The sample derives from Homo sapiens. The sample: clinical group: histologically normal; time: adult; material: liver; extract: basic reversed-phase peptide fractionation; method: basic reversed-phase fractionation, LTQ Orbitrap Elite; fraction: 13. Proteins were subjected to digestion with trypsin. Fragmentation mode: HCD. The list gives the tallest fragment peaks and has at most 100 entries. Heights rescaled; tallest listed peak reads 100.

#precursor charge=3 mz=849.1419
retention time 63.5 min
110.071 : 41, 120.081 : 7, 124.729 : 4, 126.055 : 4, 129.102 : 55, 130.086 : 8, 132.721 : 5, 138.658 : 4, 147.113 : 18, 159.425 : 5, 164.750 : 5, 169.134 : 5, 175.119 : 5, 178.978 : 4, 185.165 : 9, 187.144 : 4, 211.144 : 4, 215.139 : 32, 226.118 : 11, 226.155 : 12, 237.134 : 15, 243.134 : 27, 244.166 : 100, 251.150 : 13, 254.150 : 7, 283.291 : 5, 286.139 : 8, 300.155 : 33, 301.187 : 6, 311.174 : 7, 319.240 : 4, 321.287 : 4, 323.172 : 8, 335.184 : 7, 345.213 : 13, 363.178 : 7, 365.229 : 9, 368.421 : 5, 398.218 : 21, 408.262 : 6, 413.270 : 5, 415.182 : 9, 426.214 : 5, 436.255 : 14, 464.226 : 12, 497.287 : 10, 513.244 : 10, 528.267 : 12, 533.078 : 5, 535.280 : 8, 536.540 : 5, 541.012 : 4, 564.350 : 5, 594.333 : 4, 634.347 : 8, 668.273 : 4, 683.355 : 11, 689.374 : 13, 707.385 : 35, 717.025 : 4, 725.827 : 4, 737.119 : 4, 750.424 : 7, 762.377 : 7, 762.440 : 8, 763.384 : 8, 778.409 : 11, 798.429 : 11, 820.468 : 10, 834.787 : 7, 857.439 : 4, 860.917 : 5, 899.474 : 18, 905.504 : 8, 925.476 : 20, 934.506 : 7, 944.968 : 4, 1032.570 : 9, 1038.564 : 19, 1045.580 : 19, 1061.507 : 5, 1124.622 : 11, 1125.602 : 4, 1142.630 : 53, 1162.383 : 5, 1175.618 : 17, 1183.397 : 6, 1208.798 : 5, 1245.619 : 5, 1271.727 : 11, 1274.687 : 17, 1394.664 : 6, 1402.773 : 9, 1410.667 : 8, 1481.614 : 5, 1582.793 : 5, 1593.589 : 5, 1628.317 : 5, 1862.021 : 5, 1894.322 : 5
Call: IEGLDIHFIHVKPPQLPAGHTPK as its M+1 isotope 0.90
Modified residues: none
Chemical formula: C119H186N32O30
Explained intensity: 68%
Cleavages seen: 15 of 22
Order not fixed by the main ion series: I1-E2, L4-D5, I6-H7, P14-Q15, P17-H20
Ions assigned: imm H = 110.071, imm F = 120.081, y1-18 = 129.102, y1-17 = 130.086, y1 = 147.113, internal-LP = 211.144, a2 = 215.139, internal-PQ = 226.118, y2-18 = 226.155, internal-HV = 237.134, b2 = 243.134, y2 = 244.166, internal-IH = 251.150, internal-GLD = 286.139, b3 = 300.155, internal-PPQ = 323.172, y3 = 345.213, internal-PAGH = 363.178, internal-HVK = 365.229, internal-IHF = 398.218, internal-EGLD = 415.182, internal-PPQL = 436.255, internal-PAGHT = 464.226, internal-FIHV = 497.287, internal-DIHF = 513.244, b5 = 528.267, internal-HFIH = 535.280, y7-18 = 689.374, y7 = 707.385, b13^2+ = 750.424, b7 = 778.409, y8 = 820.468, b8 = 925.476, b9 = 1038.564, y10 = 1045.580, y11-18 = 1124.622, y11-17 = 1125.602, y11 = 1142.630, b10 = 1175.618, b11 = 1274.687, b12 = 1402.773